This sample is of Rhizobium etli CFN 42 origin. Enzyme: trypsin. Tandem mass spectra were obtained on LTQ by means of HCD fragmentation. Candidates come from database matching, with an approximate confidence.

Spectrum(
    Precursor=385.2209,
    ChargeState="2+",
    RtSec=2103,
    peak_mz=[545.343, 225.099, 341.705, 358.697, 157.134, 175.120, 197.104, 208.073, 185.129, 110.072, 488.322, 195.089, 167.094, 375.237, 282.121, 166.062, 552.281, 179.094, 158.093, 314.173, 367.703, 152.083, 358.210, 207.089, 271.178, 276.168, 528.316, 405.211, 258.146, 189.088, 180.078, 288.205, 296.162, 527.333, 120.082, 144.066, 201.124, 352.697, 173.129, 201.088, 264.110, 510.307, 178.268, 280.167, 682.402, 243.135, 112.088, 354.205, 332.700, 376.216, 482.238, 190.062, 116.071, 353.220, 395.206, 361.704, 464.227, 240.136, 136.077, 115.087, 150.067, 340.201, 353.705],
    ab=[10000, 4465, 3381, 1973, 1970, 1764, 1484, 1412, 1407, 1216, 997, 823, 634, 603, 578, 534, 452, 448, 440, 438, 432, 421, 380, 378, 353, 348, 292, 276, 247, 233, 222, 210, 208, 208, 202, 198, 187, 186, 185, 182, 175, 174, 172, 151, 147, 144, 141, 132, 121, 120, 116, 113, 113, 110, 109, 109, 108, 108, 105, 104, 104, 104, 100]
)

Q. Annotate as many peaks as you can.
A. 110.072 imm. H, 112.088 imm. R-17, 158.093 y1-17, 167.094 internal HG-28, 173.129 internal LS-28, 175.120 y1, 195.089 internal HG, 197.104 a2, 201.124 internal LS, 207.089 b2-18, 225.099 b2, 240.136 internal GLS-18, 258.146 internal GLS, 264.110 b3-18, 271.178 y2-17, 282.121 b3, 288.205 y2, 332.700 y6-18^2+, 341.705 y6^2+, 358.210 y3-17, 375.237 y3, 376.216 p-18^2+, 395.206 b4, 464.227 b5-18, 482.238 b5, 488.322 y4, 527.333 y5-18, 528.316 y5-17, 545.343 y5, 682.402 y6

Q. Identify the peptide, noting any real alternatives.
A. {"SHGLSLR": 0.99}

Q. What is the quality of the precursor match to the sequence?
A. The mass error is +3.9 ppm, as the calculated m/z is 385.2194.

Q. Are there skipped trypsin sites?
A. Zero.